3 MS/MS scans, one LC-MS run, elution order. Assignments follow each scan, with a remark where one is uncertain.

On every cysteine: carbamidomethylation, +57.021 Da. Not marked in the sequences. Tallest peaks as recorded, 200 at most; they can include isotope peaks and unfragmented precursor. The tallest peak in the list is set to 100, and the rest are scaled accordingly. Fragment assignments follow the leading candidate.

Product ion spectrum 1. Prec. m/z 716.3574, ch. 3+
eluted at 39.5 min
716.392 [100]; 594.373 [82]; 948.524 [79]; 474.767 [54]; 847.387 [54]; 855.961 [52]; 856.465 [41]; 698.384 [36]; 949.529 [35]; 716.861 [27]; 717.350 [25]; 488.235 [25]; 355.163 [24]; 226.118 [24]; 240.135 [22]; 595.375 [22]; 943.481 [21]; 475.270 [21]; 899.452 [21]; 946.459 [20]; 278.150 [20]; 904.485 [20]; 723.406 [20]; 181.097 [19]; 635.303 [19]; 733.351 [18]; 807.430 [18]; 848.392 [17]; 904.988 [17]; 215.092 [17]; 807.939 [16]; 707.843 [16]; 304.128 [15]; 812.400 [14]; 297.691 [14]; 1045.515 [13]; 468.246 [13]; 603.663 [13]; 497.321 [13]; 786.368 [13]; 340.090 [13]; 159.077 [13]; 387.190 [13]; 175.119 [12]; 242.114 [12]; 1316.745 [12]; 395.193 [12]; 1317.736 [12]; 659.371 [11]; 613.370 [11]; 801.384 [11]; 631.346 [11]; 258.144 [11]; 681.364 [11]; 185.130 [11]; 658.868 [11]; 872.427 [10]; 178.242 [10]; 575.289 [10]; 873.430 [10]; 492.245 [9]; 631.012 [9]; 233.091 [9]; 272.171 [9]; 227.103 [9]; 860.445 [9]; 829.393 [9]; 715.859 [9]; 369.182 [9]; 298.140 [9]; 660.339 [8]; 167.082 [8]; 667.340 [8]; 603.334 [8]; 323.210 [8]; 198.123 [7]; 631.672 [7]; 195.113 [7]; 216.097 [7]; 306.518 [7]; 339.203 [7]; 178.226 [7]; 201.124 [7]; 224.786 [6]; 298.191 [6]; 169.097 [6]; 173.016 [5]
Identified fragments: {"594.373": "y5", "948.524": "y8", "474.767": "y8++", "855.961": "y16++", "856.465": "y16++ M+1", "949.529": "y8 M+1", "355.163": "PQE internal", "595.375": "y5 M+1", "475.270": "y8++ M+1", "904.485": "y17++", "723.406": "y6", "733.351": "b8-H3PO4", "807.430": "y15++", "904.988": "y17++ M+1", "807.939": "y15++ M+1", "297.691": "y5++", "468.246": "LPQE internal", "497.321": "y4", "340.090": "b3", "159.077": "b2", "175.119": "y1", "242.114": "b3-H3PO4", "1316.745": "y12", "395.193": "PPAE internal", "659.371": "y12++ M+1", "658.868": "y12++", "492.245": "PPPAE internal", "272.171": "y2", "298.140": "PAE internal", "323.210": "PPK internal", "339.203": "LPQ internal", "298.191": "y5++ M+1"}
Possible sequences: {"SAT(ph)PPPAEPASLPQEPPKPR": 0.80, "S(ph)ATPPPAEPASLPQEPPKPR": 0.15}

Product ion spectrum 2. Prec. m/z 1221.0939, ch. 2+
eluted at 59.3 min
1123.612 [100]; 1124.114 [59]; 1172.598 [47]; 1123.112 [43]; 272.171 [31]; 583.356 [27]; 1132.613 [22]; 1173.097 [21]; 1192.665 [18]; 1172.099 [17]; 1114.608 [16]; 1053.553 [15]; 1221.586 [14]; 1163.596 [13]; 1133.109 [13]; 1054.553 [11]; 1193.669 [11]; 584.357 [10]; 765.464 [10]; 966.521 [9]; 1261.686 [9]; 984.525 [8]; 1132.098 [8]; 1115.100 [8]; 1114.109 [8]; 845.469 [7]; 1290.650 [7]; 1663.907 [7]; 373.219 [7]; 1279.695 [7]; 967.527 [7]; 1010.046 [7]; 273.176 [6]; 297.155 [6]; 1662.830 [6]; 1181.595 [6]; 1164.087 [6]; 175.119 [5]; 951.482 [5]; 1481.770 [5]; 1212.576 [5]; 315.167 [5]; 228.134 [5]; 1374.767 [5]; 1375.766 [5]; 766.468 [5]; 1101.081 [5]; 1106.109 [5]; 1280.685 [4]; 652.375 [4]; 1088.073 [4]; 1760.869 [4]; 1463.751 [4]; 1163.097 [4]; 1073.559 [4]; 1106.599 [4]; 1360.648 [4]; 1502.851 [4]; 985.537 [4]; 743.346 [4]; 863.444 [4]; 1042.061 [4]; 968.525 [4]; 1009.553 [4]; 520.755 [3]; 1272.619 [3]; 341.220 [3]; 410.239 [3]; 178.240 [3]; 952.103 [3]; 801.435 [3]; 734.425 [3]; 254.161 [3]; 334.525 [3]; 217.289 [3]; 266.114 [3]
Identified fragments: {"1172.598": "parent-H3PO4++ M+1", "272.171": "y2", "583.356": "y5", "1173.097": "parent-H3PO4++ M+2", "1192.665": "y11-H3PO4", "1172.099": "parent-H3PO4++", "1053.553": "b10-H3PO4", "1054.553": "b10-H3PO4 M+1", "1193.669": "y11-H3PO4 M+1", "584.357": "y5 M+1", "765.464": "y7-H3PO4", "966.521": "b9-H2O", "984.525": "b9", "1290.650": "y11", "373.219": "y3", "967.527": "b9-H2O M+1", "273.176": "y2 M+1", "297.155": "b3-H2O", "175.119": "y1", "1212.576": "parent-NH3++", "315.167": "b3", "228.134": "b2", "766.468": "y7-H3PO4 M+1", "652.375": "y6-H3PO4", "1760.869": "b16-H3PO4", "743.346": "b7", "863.444": "y7", "968.525": "b9-H2O M+2", "1272.619": "y11-H2O", "410.239": "b4-H2O", "254.161": "y2-H2O"}
Possible sequences: {"VQSLEGEKLS(ph)PKSDIS(ph)PLTPR": 0.95}

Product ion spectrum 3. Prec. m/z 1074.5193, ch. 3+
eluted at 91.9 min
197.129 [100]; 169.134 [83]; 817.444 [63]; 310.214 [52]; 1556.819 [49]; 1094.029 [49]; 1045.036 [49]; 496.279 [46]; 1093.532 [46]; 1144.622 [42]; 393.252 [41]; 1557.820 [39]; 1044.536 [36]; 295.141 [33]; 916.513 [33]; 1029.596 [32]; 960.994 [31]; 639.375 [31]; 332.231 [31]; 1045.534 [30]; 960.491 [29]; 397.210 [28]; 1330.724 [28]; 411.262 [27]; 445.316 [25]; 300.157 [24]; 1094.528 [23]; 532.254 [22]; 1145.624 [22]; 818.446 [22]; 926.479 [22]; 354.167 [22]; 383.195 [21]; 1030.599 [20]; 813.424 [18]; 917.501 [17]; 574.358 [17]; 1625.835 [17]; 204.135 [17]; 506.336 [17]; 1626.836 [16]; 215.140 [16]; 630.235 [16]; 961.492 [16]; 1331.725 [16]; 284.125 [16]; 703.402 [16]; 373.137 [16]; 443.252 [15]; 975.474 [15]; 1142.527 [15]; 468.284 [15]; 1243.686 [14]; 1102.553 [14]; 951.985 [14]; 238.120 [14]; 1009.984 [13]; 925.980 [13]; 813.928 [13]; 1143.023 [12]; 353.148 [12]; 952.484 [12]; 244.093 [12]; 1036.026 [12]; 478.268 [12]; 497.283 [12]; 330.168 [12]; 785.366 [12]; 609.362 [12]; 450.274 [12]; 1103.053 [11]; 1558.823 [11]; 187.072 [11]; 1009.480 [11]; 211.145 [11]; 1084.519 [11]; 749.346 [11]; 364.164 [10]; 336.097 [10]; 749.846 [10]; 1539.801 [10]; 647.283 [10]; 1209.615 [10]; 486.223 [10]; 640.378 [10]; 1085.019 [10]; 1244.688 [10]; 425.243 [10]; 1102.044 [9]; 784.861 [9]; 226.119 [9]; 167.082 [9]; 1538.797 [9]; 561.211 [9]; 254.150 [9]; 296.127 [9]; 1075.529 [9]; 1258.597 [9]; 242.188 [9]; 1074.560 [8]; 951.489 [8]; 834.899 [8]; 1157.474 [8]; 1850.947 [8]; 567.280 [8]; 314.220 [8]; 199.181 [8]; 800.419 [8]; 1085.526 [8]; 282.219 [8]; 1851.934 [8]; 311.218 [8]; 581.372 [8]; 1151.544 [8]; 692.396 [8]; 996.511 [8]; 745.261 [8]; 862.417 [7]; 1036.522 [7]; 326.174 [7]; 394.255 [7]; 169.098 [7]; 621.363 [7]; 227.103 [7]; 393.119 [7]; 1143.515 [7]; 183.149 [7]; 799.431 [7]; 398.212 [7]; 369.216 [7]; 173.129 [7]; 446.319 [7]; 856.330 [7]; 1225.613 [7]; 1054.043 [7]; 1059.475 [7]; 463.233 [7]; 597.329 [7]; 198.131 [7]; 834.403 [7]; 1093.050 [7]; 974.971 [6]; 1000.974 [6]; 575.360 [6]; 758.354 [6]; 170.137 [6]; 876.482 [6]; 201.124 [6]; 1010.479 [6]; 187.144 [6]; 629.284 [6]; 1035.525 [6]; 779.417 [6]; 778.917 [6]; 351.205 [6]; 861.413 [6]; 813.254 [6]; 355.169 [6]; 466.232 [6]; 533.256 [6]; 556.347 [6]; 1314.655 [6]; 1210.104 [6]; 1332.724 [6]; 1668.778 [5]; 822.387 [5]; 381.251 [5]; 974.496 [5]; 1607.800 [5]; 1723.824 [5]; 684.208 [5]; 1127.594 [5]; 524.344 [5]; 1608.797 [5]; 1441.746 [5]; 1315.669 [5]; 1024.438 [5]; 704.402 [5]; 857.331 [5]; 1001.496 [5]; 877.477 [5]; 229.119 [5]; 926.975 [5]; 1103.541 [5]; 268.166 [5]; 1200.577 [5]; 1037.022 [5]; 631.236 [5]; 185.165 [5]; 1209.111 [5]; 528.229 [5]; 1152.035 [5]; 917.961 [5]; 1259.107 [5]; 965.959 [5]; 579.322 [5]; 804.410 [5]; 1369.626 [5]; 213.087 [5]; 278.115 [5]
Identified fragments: {"817.444": "y7", "310.214": "LPV internal", "1556.819": "y14", "1094.029": "y20-H3PO4++ M+1", "496.279": "b5", "1093.532": "y20-H3PO4++", "1144.622": "y10", "1557.820": "y14 M+1", "916.513": "y8", "1029.596": "y9", "639.375": "PVITID internal", "332.231": "y3", "397.210": "b4", "1330.724": "y12", "411.262": "PVIT internal", "445.316": "y4", "300.157": "b3", "1094.528": "y20-H3PO4++ M+2", "1145.624": "y10 M+1", "818.446": "y7 M+1", "926.479": "y17-H3PO4++ M+1", "1030.599": "y9 M+1", "813.424": "y15-H3PO4++", "574.358": "y5", "1625.835": "y15-H3PO4", "204.135": "y2", "1626.836": "y15-H3PO4 M+1", "1331.725": "y12 M+1", "284.125": "DPA internal", "703.402": "y6", "373.137": "NEE internal", "443.252": "ITID internal", "975.474": "y17++ M+1", "468.284": "a5", "1243.686": "y11", "1009.984": "y18-H3PO4++ M+1", "925.980": "y17-H3PO4++", "813.928": "y15-H3PO4++ M+1", "478.268": "b5-H2O", "497.283": "b5 M+1", "330.168": "TID internal", "609.362": "b6", "1558.823": "y14 M+2", "187.072": "b2", "1009.480": "y18-H3PO4++", "336.097": "PAS(ph) internal", "1539.801": "y14-NH3", "486.223": "NEEL internal", "640.378": "PVITID internal M+1", "1244.688": "y11 M+1", "425.243": "DLPV internal", "1538.797": "y14-H2O", "561.211": "PAS(ph)PQ internal", "1850.947": "y17-H3PO4", "314.220": "y3-H2O", "800.419": "y7-NH3", "311.218": "LPV internal M+1", "581.372": "a6", "692.396": "b7-H2O", "862.417": "y15++", "326.174": "DLP internal", "393.119": "S(ph)PQ internal", "799.431": "y7-H2O", "398.212": "b4 M+1", "369.216": "a4", "446.319": "y4 M+1", "974.971": "y17++", "575.360": "y5 M+1", "1010.479": "y18-H3PO4++ M+2", "779.417": "y14++ M+1", "778.917": "y14++", "556.347": "y5-H2O", "1314.655": "y24-H3PO4++", "1332.724": "y12 M+2", "1723.824": "y15", "1127.594": "y10-NH3", "524.344": "PVITI internal", "1441.746": "y13-H2O", "704.402": "y6 M+1", "926.975": "y17-H3PO4++ M+2", "528.229": "PESVD internal", "965.959": "y17-H2O++"}
Possible sequences: {"ADLPVITIDPAS(ph)PQS(ph)PESVDLVNEELKGK": 0.99}

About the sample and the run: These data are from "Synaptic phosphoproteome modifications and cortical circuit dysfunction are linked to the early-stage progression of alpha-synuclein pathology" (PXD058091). Biological source: Mus musculus. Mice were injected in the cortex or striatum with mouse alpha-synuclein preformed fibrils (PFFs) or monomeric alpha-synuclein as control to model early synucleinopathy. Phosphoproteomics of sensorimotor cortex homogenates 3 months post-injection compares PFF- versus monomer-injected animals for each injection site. Protease: trypsin. How were the spectra acquired? On Orbitrap Fusion Lumos, using HCD.